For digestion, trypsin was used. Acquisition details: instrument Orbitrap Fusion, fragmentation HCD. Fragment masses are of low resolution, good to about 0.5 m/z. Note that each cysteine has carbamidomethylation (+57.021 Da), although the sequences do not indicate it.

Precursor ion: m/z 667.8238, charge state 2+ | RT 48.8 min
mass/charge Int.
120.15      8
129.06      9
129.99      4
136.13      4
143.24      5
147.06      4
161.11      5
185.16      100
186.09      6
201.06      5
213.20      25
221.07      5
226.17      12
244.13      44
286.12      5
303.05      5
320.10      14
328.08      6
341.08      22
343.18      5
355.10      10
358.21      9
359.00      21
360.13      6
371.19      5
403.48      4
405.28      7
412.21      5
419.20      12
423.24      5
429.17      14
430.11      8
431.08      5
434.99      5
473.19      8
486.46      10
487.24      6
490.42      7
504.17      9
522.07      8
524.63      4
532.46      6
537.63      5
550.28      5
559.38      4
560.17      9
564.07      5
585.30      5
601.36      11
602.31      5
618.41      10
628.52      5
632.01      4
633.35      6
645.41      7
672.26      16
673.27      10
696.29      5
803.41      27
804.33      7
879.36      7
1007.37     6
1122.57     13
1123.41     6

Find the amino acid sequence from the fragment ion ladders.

The uncharged mass of the precursor at m/z 667.8238 (2+) is 1333.633 Da.

Series: y; read from: C-terminus; start: water plus a proton (19.018):
y1 147.06: +128.04 = K/Q
y2 244.13: +97.07 = P
y3 359.00: +114.87 = D
y? 473.19: +114.19 = a gap consistent with N, or G + G
y? 601.36: +128.17 = K/Q
y? 672.26: +70.90 = A
y? 803.41: +131.15 = M
y? 1007.37: +203.96 = possibly F + G, or G + M(+15.99)
y? 1122.57: +115.20 = D
Delta mass, final y ion to intact peptide (MH+): 212.07 = possibly D + P, or L/I + V

The b-ion series, read from the N-terminus, with a start of 1.007 (one proton):
b2 213.20: +212.19 = possibly D + P, or L/I + V
b3 328.08: +114.88 = D
b5 532.46: +204.38 = possibly F + G, or G + M(+15.99)

From these steps alone: <gap 212.19>D<gap 204.38>MA(K/Q)<gap 114.19>DP(K/Q).

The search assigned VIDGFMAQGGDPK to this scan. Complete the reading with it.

VI weighs 212.152, for the gap of 212.19.
GF weighs 204.090, for the gap of 204.38.
GG weighs 114.043, for the gap of 114.19.
Peptide mass: 1333.634 Da (calculated).

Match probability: 99%
Peak assignments: 120.15 = F immonium | 129.06 = y(1)-H2O | 147.06 = y(1) | 185.16 = a(2) | 213.20 = b(2) | 226.17 = y(2)-H2O | 244.13 = y(2) | 328.08 = b(3) | 341.08 = y(3)-H2O | 359.00 = y(3) | 360.13 = y(3) isotope | 473.19 = y(5) | 504.17 = a(5) or y(10)++ | 532.46 = b(5) | 601.36 = y(6) | 602.31 = y(6) isotope | 618.41 = y(12)++ | 645.41 = b(6)-H2O | 672.26 = y(7) | 803.41 = y(8) | 804.33 = y(8) isotope | 1007.37 = y(10) | 1122.57 = y(11) | 1123.41 = y(11) isotope